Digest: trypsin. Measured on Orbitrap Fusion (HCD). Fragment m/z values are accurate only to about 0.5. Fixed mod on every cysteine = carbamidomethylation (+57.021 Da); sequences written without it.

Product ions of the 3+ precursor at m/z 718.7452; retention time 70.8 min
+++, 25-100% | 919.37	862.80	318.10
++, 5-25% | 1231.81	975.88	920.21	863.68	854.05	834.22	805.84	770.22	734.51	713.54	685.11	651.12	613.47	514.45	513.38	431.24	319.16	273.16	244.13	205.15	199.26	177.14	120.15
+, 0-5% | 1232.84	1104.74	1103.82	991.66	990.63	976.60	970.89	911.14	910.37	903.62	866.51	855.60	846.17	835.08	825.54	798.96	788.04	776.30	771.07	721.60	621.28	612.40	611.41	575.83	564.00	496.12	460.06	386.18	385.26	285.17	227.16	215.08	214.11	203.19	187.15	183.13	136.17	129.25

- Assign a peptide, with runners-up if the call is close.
  GFILGGAVAHQLSSGFVPIRK
Probability: 99%

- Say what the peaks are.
  513.38 [y4] | 903.62 [y8] | 990.63 [y9 +S] | 1103.82 [y10 +L] | 1231.81 [y11 +Q] | 685.11 [y12^2 +H] | 770.22 [y14^2 +VA] | 834.22 [y16^2 +GA] | 862.80 [y17^2 +G] | 919.37 [y18^2 +L] | 975.88 [y19^2 +I] | 205.15 [b2 +GF] | 318.10 [b3 +I] | 431.24 [b4 +L] | 187.15 [b2-H2O] | 177.14 [a2] | 120.15 [imm F] | 514.45 [y4 13C] | 1104.74 [y10 13C] | 1232.84 [y11 13C]

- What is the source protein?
  Adenine phosphoribosyltransferase (apt, A9W0A8), residues 65 to 85.